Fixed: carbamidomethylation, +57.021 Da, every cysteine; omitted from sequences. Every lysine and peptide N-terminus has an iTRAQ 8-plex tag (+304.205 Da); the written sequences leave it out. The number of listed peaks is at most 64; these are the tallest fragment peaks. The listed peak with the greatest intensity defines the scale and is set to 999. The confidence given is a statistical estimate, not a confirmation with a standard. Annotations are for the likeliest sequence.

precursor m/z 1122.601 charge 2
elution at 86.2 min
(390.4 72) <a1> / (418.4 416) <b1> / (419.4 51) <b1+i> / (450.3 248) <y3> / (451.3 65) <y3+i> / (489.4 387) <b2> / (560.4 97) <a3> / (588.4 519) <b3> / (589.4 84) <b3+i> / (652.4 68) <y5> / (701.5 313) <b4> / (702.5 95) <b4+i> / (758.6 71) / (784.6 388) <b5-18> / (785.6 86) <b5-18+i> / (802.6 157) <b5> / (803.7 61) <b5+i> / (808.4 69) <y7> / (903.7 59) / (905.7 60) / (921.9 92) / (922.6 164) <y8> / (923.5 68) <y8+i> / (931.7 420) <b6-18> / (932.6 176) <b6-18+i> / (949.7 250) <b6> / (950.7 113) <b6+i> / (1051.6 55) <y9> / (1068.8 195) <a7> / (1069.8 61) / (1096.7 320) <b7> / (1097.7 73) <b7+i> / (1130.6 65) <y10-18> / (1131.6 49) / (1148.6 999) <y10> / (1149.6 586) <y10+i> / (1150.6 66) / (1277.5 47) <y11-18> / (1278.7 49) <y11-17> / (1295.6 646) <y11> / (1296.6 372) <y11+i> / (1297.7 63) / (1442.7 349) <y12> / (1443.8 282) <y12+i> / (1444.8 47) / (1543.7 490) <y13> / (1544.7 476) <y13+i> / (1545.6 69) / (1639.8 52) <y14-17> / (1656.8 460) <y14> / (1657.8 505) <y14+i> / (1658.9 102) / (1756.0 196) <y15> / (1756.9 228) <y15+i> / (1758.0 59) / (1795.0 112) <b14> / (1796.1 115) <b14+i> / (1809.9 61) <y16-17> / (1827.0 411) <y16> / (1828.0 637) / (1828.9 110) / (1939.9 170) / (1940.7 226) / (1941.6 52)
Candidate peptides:
1. IAVLTFFPENGVSDFQR [near certain, 99%]
Modifications: only the fixed ones
Chemical formula: C97[13C]7H158N25[15N]O29
Calculated mass: 2243.1893 Da
Share of listed intensity explained: 85%
Backbone bonds with an ion: 12 of 16
From protein: Threonine synthase-like 1 (Thnsl1, E9PTK4)
Observed mass: 2243.187 Da

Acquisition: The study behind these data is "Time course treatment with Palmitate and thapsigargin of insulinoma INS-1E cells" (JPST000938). Taxonomy: Rattus rattus. Conditions of this sample: material: INS-1E insulinoma cells; strain: INS-1E. Peptides were generated by digestion with trypsin. Note that the data were acquired on LTQ Orbitrap Velos with CID fragmentation. Fragments were measured at unit resolution, so match them within 0.5 m/z.